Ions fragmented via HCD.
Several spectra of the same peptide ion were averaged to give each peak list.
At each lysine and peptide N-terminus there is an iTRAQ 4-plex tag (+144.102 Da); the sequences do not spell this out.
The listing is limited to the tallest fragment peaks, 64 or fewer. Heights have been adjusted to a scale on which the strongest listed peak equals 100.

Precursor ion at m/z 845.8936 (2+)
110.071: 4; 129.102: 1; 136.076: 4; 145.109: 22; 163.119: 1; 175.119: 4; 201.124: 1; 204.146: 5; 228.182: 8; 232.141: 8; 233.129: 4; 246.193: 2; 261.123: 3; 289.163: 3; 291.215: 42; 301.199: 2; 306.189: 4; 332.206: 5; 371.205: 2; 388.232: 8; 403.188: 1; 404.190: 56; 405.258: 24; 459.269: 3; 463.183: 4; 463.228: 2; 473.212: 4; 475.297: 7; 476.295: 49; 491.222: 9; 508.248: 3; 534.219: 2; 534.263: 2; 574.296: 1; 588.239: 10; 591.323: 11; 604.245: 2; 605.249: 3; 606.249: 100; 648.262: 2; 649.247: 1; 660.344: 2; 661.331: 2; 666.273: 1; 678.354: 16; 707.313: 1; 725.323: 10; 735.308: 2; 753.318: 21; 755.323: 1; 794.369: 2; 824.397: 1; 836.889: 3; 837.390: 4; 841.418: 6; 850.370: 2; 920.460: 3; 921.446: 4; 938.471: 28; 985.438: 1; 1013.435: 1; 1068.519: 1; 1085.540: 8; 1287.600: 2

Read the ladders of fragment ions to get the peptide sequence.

The neutral mass calculated from the precursor m/z 845.8936 and charge 2+ is 1689.773 Da.

y series read C-terminus first; origin at water plus a proton (19.018):
y1 291.215: +272.197 = K(+144.10)
y2 405.258: +114.043 = N
y3 476.295: +71.037 = A
y4 591.323: +115.028 = D
y5 678.354: +87.031 = S
y6 841.418: +163.064 = Y
y7 938.471: +97.053 = P
y8 1085.540: +147.069 = F
y10 1287.600: +202.060 = a gap, perhaps A + M, or C + V, or D + S
Delta mass, final y ion to intact peptide (MH+): 403.18 = an unread stretch

b-ion ladder, read starting at the N-terminus, from a single proton (1.007):
b1 232.141: +231.134 = S with the terminal +144.10
b2 289.163: +57.022 = G
b3 404.190: +115.027 = D
b4 491.222: +87.032 = S
b5 606.249: +115.027 = D
b6 753.318: +147.069 = F
b7 850.370: +97.052 = P
b8 1013.435: +163.065 = Y

For the matched peptide, SGDSDFPYSDANK, the calculated mass is 1689.773 Da.

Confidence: secure, 99%
Annotation:
y1	291.215
y2	405.258
y3	476.295
y4	591.323
y5	678.354
y6	841.418
y7	938.471
y8	1085.540
y10	1287.600
b1	232.141
b2	289.163
b3	404.190
b4	491.222
b5	606.249
b6	753.318
b7	850.370
b8	1013.435
y2-NH3	388.232
y3-NH3	459.269
y4-NH3	574.296
y5-H2O	660.344
y5-NH3	661.331
y6-NH3	824.397
y7-H2O	920.460
y7-NH3	921.446
y8-NH3	1068.519
y8-H2O 2+	534.263
b4-H2O	473.212
b5-H2O	588.239
b6-H2O	735.308
a1	204.146
a4	463.228
a6	725.323
a8	985.438
parent-H2O 2+	836.889
int(PY-CO)	233.129
int(PY)	261.123
int(PYSD)	463.183
int(PYSDA)	534.219
int(PYSDAN)	648.262
immonium Y	136.076
intact tag	145.109
parent-H2O 2+ isotope	837.390